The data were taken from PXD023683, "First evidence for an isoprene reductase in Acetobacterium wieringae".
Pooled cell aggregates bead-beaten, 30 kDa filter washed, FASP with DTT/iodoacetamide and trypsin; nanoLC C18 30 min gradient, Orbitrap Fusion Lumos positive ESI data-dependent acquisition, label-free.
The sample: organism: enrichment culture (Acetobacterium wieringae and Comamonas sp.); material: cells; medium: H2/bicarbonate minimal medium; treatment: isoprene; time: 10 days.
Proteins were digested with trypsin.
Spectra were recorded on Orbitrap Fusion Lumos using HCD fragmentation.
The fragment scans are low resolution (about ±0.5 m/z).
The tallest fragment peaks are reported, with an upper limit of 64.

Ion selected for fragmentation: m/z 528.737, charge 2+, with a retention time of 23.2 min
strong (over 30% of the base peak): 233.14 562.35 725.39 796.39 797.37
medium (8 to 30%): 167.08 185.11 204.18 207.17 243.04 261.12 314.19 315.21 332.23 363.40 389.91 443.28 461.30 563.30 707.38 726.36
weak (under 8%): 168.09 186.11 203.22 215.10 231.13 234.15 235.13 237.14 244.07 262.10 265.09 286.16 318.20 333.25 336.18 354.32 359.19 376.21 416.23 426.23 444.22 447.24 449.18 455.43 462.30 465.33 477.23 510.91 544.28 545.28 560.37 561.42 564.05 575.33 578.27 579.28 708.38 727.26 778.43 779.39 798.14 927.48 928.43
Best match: EMAYTEQGK
Confidence: 0.99
Calculated monoisotopic mass: 1055.4594 Da
Explained intensity: 75%
Backbone bonds with an ion: 6 of 8
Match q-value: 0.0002
Measured neutral mass: 1055.459 Da
Marked peaks: 204.18 -> y2; 231.13 -> y4²⁺; 233.14 -> a2; 243.04 -> b2-H2O; 261.12 -> b2; 314.19 -> b3-H2O or y3-H2O; 332.23 -> y3 or b3; 363.40 -> y6²⁺; 389.91 -> y7-H2O²⁺; 443.28 -> y4-H2O; 461.30 -> y4; 462.30 -> y4 iso1; 477.23 -> b4-H2O; 544.28 -> y5-H2O; 545.28 -> y5-NH3; 562.35 -> y5; 563.30 -> y5 iso1; 578.27 -> b5-H2O; 707.38 -> y6-H2O or b6-H2O; 725.39 -> y6; 726.36 -> y6 iso1; 778.43 -> y7-H2O; 779.39 -> y7-NH3; 796.39 -> y7; 797.37 -> y7 iso1; 927.48 -> y8; 928.43 -> y8 iso1